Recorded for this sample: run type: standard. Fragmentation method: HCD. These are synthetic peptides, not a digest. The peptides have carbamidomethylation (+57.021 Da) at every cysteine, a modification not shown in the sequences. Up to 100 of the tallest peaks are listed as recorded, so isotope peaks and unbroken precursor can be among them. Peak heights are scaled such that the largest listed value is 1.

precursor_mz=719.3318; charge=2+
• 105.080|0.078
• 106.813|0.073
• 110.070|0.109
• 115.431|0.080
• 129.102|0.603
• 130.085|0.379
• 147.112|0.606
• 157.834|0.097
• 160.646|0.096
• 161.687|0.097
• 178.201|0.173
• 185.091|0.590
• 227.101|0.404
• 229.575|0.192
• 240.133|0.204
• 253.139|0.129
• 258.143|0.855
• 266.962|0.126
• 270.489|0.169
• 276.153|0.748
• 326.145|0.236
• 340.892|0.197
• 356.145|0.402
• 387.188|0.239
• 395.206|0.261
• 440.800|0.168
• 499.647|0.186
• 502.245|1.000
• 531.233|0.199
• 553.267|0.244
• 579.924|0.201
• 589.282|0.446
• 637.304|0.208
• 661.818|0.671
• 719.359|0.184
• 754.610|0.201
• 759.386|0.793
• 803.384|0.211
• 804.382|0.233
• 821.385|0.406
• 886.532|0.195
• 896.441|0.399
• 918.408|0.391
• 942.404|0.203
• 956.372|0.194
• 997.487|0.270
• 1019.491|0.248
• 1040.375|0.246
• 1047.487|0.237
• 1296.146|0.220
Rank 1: DPGNGTHGLSPEEK (very strong, 99%)
Molecular formula: C59H92N18O24
Error: -2.9 ppm
Explained intensity: 61%
Residues whose order the peaks leave open: P2-G5, G8-L9, P11-E12
Fragment annotation: y1 (147.112), y2 (276.153), y4 (502.245), y5 (589.282), y7 (759.386), y8 (896.441), y9 (997.487), y13^2+ (661.818), y1-H2O (129.102), y1-NH3 (130.085), y2-H2O (258.143), y3-H2O (387.188), b10-H2O (918.408), a2 (185.091), internal PE (227.101), internal PGNG (326.145), internal PEE (356.145), imm H (110.070)